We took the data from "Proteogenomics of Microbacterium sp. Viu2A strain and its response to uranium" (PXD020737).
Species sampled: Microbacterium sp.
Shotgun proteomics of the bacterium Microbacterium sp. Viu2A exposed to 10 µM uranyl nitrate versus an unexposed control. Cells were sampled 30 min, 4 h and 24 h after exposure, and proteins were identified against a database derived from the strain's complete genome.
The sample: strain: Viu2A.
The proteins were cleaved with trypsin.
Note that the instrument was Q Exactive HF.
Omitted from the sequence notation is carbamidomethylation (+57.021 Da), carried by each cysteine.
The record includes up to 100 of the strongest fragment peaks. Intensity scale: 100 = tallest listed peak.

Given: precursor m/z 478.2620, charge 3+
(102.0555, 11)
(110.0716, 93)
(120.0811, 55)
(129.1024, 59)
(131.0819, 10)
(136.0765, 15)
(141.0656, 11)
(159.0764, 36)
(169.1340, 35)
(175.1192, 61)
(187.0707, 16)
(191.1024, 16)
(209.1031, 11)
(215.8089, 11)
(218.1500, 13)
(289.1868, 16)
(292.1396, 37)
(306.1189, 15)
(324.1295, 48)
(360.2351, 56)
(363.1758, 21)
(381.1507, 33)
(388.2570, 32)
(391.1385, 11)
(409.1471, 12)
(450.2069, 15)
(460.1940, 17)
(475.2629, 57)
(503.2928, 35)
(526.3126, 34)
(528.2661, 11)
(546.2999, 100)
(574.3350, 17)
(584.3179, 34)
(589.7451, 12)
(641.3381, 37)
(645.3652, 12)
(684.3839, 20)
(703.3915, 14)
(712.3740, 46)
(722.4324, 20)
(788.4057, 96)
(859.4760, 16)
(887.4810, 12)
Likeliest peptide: AGARVEFGVADGKR
Estimated confidence: 85%
Lower-ranked matches: anything else (prob. 15%)
Chemical formula: C61H101N21O19
Monoisotopic mass: 1431.7583 Da
Precursor error: +4.1 ppm
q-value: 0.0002
Explained peaks: [(102.0555, "imm(E)"), (120.0811, "imm(F)"), (175.1192, "y1"), (360.2351, "y3"), (475.2629, "y4"), (528.2661, "b11-H2O++"), (546.2999, "y5"), (584.3179, "b6"), (645.3652, "y6"), (684.3839, "y7-H2O"), (788.4057, "b8"), (859.4760, "a9"), (887.4810, "b9")]
Probably co-isolated: LRDAAGGAPVTLHR, 3+, precursor 478.60. Ions: y4 526.3126, b7 641.3381, b8 712.3740, y6 722.4324